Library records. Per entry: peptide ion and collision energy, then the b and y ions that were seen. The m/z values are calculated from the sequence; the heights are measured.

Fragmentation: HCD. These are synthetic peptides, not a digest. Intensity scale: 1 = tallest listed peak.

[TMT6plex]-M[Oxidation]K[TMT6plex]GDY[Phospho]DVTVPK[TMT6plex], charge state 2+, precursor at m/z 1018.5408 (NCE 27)
376.276(0.02) (y1+)
377.206(0.02) (b1+)
473.328(1.00) (y2+)
572.397(0.07) (y3+)
673.445(0.05) (y4+)
732.846(0.01) (b8++)
734.464(0.04) (b2+)
772.513(0.11) (y5+)
782.380(0.03) (b9++)
830.442(0.03) (y10++)
906.512(0.06) (b4+)
1130.570(0.04) (y7+)
1264.568(0.06) (b6+)
1302.618(0.03) (y9+)
1363.637(0.02) (b7+)
1464.685(0.03) (b8+)
1563.753(0.18) (b9+)

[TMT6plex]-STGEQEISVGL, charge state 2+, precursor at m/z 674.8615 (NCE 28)
132.102(0.05) (y1+)
189.123(0.20) (y2+)
288.192(0.20) (y3+)
375.224(0.12) (y4+)
475.271(0.05) (b3+)
604.314(0.27) (b4+)
732.373(0.44) (b5+)
861.415(1.00) (b6+)
974.499(0.50) (b7+)
1061.531(0.34) (b8+)
1160.600(0.03) (b9+)
1217.621(0.03) (b10+)

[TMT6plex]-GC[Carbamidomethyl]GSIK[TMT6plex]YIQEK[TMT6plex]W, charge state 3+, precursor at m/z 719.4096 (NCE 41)
205.097(0.20) (y1+)
287.192(0.25) (b1+)
447.222(0.24) (b2+)
504.244(0.26) (b3+)
531.312(0.58) (b6++)
562.355(0.63) (y2+)
591.276(1.00) (b4+)
612.844(0.65) (b7++)
669.386(0.22) (b8++)
691.398(0.40) (y3+)
704.360(0.54) (b5+)
726.934(0.15) (y7++)
733.416(0.22) (b9++)
797.937(0.29) (b10++)
819.456(0.54) (y4+)
932.540(0.33) (y5+)
1061.618(0.19) (b6+)
1095.604(0.37) (y6+)
1224.681(0.18) (b7+)

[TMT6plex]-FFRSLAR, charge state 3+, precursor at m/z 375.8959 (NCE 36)
175.119(1.00) (y1+)
180.124(0.02) (y3++)
246.156(0.55) (y2+)
301.690(0.05) (y5++)
340.708(0.35) (b3++)
359.240(0.31) (y3+)
375.224(0.26) (y6++)
377.239(0.79) (b1+)
384.224(0.23) (b4++)
440.766(0.14) (b5++)
446.272(0.72) (y4+)
476.284(0.13) (b6++)
524.307(0.24) (b2+)
749.442(0.01) (y6+)
767.440(0.04) (b4+)
880.524(0.02) (b5+)

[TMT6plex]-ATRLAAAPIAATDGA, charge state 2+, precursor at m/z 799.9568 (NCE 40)
147.076(0.13) (y2+)
262.103(0.10) (y3+)
301.207(0.09) (b1+)
363.151(0.04) (y4+)
402.255(0.04) (b2+)
434.188(0.02) (y5+)
442.779(0.45) (b7++)
491.306(1.00) (b8++)
547.848(0.81) (b9++)
558.356(0.09) (b3+)
583.366(0.70) (b10++)
618.885(0.20) (b11++)
669.409(0.03) (b12++)
671.440(0.03) (b4+)
726.922(0.09) (b13++)
742.477(0.08) (b5+)
755.433(0.03) (b14++)
813.514(0.13) (b6+)
884.552(0.34) (b7+)
981.604(0.05) (b8+)
1094.688(0.11) (b9+)
1165.725(0.06) (b10+)

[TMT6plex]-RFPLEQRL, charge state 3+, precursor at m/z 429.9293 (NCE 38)
132.102(0.10) (y1+)
193.639(0.81) (b1++)
267.173(0.14) (b2++)
288.203(0.05) (y2+)
315.700(0.10) (b3++)
372.242(0.29) (b4++)
378.224(0.10) (y6++)
386.271(0.14) (b1+)
416.262(0.67) (y3+)
436.763(0.76) (b5++)
500.793(0.33) (b6++)
545.304(1.00) (y4+)
658.388(0.33) (y5+)
755.441(0.24) (y6+)
872.519(0.05) (b5+)
902.509(0.10) (y7+)

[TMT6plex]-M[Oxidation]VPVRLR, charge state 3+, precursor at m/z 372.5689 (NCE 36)
175.119(1.00) (y1+)
222.656(0.04) (y3++)
272.190(0.09) (y4++)
288.203(0.43) (y2+)
320.716(0.93) (y5++)
370.250(0.82) (y6++)
377.206(0.39) (b1+)
414.752(0.04) (b5++)
444.304(0.07) (y3+)
476.274(0.26) (b2+)
543.373(0.07) (y4+)
640.425(0.54) (y5+)
739.494(0.08) (y6+)

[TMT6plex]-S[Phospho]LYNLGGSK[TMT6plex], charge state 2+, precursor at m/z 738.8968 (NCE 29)
376.276(0.25) (y1+)
397.169(0.55) (b1+)
463.308(0.14) (y2+)
510.253(0.04) (b2+)
520.329(0.29) (y3+)
577.351(1.00) (y4+)
673.316(0.23) (b3+)
787.359(0.21) (b4+)
804.478(0.40) (y6+)
900.443(0.16) (b5+)
957.464(0.05) (b6+)
967.541(0.32) (y7+)
1014.486(0.02) (b7+)
1080.625(0.29) (y8+)

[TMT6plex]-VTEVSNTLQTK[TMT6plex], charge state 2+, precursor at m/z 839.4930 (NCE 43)
329.239(0.58) (b1+)
376.276(0.44) (y1+)
430.286(0.34) (b2+)
477.323(0.47) (y2+)
559.329(1.00) (b3+)
560.332(0.13) (y8++)
605.382(0.34) (y3+)
658.397(0.35) (b4+)
718.466(0.19) (y4+)
745.429(0.21) (b5+)
819.514(0.12) (y5+)
859.472(0.22) (b6+)
933.557(0.10) (y6+)
960.520(0.18) (b7+)
1020.589(0.24) (y7+)
1073.604(0.10) (b8+)
1119.657(0.08) (y8+)
1248.700(0.05) (y9+)
1349.747(0.10) (y10+)

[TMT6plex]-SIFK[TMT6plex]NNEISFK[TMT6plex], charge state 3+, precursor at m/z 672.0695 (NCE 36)
317.202(0.27) (b1+)
376.276(0.31) (y1+)
430.286(0.20) (b2+)
467.810(0.15) (b4++)
523.344(0.21) (y2+)
524.831(0.15) (b5++)
577.355(0.13) (b3+)
581.853(0.30) (b6++)
610.376(0.71) (y3+)
646.374(1.00) (b7++)
702.916(0.31) (b8++)
719.427(0.11) (y8++)
723.460(0.41) (y4+)
746.432(0.22) (b9++)
792.961(0.25) (y9++)
819.966(0.07) (b10++)
849.503(0.16) (y10++)
852.503(0.16) (y5+)
934.613(0.02) (b4+)
966.546(0.14) (y6+)
1048.656(0.03) (b5+)
1080.589(0.16) (y7+)
1162.698(0.02) (b6+)
1291.741(0.08) (b7+)
1404.825(0.05) (b8+)
1491.857(0.02) (b9+)

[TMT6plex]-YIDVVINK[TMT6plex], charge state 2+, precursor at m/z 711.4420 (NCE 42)
376.276(0.43) (y1+)
393.234(0.74) (b1+)
490.319(0.40) (y2+)
506.318(0.17) (b2+)
603.403(0.27) (y3+)
621.345(1.00) (b3+)
702.471(0.15) (y4+)
720.413(0.36) (b4+)
801.540(0.10) (y5+)
819.481(0.25) (b5+)
916.567(0.06) (y6+)
932.565(0.06) (b6+)
1029.651(0.03) (y7+)

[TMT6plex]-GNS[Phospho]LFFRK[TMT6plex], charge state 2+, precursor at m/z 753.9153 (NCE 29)
287.192(0.21) (b1+)
376.276(1.00) (y1+)
401.235(0.27) (b2+)
413.760(0.05) (y4++)
532.377(0.18) (y2+)
568.233(0.04) (b3+)
679.445(0.22) (y3+)
826.514(0.30) (y4+)
828.385(0.09) (b5+)
939.598(0.42) (y5+)
1131.555(0.08) (b7+)

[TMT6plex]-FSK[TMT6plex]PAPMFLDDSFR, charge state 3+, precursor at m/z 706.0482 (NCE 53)
175.119(1.00) (y1+)
322.187(0.13) (y2+)
377.239(0.41) (b1+)
409.219(0.66) (y3+)
411.268(0.30) (b3++)
459.794(0.04) (b4++)
464.271(0.21) (b2+)
495.313(0.28) (b5++)
524.246(0.22) (y4+)
543.839(0.02) (b6++)
609.359(0.03) (b7++)
639.273(0.03) (y5+)
752.357(0.02) (y6+)
821.529(0.03) (b3+)
899.426(0.02) (y7+)
1030.466(0.02) (y8+)
1127.519(0.02) (y9+)

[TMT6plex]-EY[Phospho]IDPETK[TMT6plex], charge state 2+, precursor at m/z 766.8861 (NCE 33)
359.213(0.09) (b1+)
376.276(0.08) (y1+)
477.323(0.14) (y2+)
602.242(0.08) (b2+)
606.366(0.01) (y3+)
703.419(1.00) (y4+)
715.327(0.07) (b3+)
818.446(0.06) (y5+)
830.353(0.92) (b4+)
931.530(0.03) (y6+)
1056.449(0.05) (b6+)
1174.559(0.02) (y7+)